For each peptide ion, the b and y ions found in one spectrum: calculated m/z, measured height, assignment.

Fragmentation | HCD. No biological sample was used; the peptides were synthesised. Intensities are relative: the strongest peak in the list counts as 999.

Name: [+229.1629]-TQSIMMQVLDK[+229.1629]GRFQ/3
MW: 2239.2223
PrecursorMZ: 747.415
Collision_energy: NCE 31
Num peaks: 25
147.076 220 y1
294.145 70 y2
331.218 80 b1
432.766 999 y5^2
490.280 70 y6^2
507.267 30 y4
546.308 90 b3
546.822 50 y7^2
659.393 110 b4
660.385 60 y9^2
725.906 50 y10^2
790.433 200 b5
791.426 120 y11^2
847.968 60 y12^2
864.525 60 y5
867.488 90 b11^2
891.484 70 y13^2
895.999 60 b12^2
921.474 110 b6
955.513 100 y14^2
979.552 60 y6
1049.532 90 b7
1092.636 70 y7
1148.600 60 b8
1376.712 130 b10

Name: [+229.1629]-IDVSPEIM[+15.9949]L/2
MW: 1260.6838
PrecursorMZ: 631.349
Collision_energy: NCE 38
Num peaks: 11
132.102 10 y1
279.137 330 y2
343.254 80 b1
392.221 40 y3
458.281 270 b2
557.350 260 b3
618.317 10 y5
644.382 619 b4
741.434 20 b5
870.477 999 b6
983.561 150 b7

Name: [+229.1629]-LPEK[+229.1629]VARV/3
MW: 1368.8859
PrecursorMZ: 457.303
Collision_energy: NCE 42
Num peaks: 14
118.086 50 y1
274.187 50 y2
343.254 999 b1
345.224 110 y3
401.279 70 y5^2
440.307 30 b2
444.293 60 y4
463.807 879 b4^2
465.800 130 y6^2
513.342 340 b5^2
514.327 699 y7^2
548.860 260 b6^2
569.350 160 b3
1027.646 80 y7

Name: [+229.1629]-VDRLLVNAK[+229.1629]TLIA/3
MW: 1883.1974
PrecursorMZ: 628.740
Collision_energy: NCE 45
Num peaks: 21
203.139 303 y2
300.687 999 b3^2
329.239 428 b1
357.229 143 b4^2
413.771 178 b5^2
444.266 999 b2
463.305 178 b6^2
520.327 428 b7^2
555.845 268 b8^2
600.367 357 b3
713.451 268 b4
720.977 285 y11^2
734.474 303 b9^2
774.529 143 y5
784.998 214 b10^2
826.535 178 b5
925.603 178 b6
959.609 250 y7
1039.646 161 b7
1110.683 357 b8
1284.845 143 y10

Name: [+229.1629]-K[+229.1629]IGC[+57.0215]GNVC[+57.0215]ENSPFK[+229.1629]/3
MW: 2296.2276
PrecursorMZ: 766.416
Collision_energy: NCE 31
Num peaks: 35
294.218 40 b1^2
310.702 170 y3^2
350.760 40 b2^2
354.218 40 y4^2
376.276 260 y1
379.270 20 b3^2
459.286 60 b4^2
487.797 50 b5^2
523.344 150 y2
544.818 509 b6^2
555.776 30 y7^2
587.428 90 b1
594.352 470 b7^2
620.397 999 y3
674.367 410 b8^2
700.512 30 b2
707.429 370 y4
738.889 519 b9^2
795.910 609 b10^2
821.472 340 y5
839.426 569 b11^2
917.564 20 b4
950.514 210 y6
961.487 60 b13^2
974.586 40 b5
1088.629 110 b6
1110.545 310 y7
1187.697 110 b7
1209.614 60 y8
1347.728 20 b8
1380.678 30 y10
1476.770 20 b9
1590.813 40 b10
1597.730 20 y12
1677.845 30 b11

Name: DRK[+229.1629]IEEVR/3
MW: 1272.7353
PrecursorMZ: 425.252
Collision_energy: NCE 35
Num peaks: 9
175.119 869 y1
274.187 999 y2
403.230 208 y3
436.264 311 b5^2
500.785 973 b6^2
501.811 584 y6^2
532.273 324 y4
550.319 234 b7^2
645.357 143 y5